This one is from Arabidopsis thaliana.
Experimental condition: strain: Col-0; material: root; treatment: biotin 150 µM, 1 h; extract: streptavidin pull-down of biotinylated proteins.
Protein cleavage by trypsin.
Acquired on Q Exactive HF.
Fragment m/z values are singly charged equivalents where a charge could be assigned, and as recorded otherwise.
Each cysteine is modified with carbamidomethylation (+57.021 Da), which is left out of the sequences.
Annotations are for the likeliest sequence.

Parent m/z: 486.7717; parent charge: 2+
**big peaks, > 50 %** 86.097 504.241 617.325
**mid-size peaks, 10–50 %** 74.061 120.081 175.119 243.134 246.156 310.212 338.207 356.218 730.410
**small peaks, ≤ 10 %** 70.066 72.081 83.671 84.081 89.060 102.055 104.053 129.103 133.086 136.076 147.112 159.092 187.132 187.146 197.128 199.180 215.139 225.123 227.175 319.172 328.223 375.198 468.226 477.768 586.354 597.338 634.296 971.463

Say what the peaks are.
- imm(V), 72.081
- imm(L/I), 86.097
- a1, 102.055
- y1, 175.119
- internal-LI-CO, 199.180
- a2, 215.139
- b2-H2O, 225.123
- internal-LI, 227.175
- b2, 243.134
- a3, 328.223
- b3-H2O, 338.207
- b3, 356.218
- precursor-H2O++, 477.768
- y4, 504.241
- y5, 617.325
- y6, 730.410

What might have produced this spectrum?
[Acetyl]-SLILVDDR
Probability correct: 99%

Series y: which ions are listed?
y1, y4, y5 and y6.

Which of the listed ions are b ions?
b2 and b3.